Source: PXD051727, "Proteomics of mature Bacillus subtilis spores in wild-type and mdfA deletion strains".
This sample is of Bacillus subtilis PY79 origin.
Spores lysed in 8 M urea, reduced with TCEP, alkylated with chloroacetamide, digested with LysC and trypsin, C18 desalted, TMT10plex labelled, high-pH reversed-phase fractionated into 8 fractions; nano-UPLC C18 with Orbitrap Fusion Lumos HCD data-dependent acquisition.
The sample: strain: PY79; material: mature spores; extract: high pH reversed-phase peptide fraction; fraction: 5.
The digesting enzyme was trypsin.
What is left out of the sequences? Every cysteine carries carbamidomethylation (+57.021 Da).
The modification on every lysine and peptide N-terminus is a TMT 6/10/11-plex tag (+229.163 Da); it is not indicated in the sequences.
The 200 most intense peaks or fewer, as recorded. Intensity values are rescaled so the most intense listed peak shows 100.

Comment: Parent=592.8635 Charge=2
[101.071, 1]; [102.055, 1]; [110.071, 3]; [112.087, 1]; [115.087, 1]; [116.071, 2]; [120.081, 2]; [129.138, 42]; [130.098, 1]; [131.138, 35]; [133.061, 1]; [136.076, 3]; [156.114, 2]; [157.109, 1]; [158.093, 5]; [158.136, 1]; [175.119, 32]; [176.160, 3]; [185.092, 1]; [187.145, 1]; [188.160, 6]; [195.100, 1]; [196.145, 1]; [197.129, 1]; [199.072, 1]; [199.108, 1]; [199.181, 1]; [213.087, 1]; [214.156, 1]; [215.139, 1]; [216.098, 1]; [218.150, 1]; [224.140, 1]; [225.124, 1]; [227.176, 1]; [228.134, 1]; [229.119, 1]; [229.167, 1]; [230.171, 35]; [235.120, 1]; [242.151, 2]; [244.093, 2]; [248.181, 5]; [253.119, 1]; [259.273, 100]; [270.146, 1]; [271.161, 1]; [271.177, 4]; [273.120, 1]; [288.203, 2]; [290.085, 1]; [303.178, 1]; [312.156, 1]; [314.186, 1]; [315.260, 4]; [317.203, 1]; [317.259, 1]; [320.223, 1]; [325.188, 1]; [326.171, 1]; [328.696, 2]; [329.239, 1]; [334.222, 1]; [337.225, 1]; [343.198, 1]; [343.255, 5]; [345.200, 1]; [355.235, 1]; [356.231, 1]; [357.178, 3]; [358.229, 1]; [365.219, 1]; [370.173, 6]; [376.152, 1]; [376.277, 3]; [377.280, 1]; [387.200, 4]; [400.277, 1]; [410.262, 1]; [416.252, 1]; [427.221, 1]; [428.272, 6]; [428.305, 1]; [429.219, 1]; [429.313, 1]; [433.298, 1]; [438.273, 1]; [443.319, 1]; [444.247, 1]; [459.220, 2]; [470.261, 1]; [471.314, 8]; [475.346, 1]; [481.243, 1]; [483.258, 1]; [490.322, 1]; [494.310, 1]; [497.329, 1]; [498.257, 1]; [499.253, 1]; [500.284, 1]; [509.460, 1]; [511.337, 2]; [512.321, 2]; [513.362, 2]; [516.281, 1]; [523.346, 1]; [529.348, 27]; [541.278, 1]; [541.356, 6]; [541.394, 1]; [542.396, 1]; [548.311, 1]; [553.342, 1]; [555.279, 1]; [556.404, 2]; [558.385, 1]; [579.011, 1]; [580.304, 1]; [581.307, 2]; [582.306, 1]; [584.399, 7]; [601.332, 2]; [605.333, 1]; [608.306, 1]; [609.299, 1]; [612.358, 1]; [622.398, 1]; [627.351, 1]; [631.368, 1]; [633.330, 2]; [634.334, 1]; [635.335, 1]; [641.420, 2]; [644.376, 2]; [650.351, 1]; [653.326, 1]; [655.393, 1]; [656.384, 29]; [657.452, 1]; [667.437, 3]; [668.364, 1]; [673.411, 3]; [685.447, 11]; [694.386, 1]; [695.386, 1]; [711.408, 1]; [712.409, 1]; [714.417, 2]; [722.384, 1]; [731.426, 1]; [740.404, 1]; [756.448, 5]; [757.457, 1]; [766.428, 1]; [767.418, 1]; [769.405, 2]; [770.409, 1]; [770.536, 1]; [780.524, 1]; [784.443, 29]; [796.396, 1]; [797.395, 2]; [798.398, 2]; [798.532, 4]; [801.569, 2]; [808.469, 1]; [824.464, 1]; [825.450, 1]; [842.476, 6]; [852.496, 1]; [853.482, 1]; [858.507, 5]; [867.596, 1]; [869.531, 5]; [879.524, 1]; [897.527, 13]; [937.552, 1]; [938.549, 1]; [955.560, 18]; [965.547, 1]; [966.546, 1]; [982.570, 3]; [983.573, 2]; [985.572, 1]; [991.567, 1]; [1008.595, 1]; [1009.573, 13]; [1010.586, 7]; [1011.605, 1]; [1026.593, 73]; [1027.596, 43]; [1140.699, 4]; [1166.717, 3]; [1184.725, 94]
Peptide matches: {"IQLTLPDR": "99%"}
Chemical formula: C50[13C]4H94N13[15N]O15; Explained intensity: 37%; Backbone bonds with an ion: 6 of 7; Species: Bacillus subtilis; Order taken from the database: P6-D7
Annotated peaks:
imm. Q 101.071
imm. R-NH3 112.087
tag reporter 129.138
tag reporter 131.138
y1-H2O 157.109
y1-NH3 158.093
y1 175.119
intact tag 230.171
y2-NH3 273.120
a1 315.260
b1 343.255
y3-NH3 370.173
y3 387.200
a2 443.319
b2 471.314
y4-NH3 483.258
y4 500.284
a3 556.404
b3 584.399
y5 601.332
a4 657.452
b4-H2O 667.437
b4 685.447
y6 714.417
a5 770.536
b5-H2O 780.524
b5 798.532
y7-H2O 824.464
y7-NH3 825.450
y7 842.476
parent 1184.725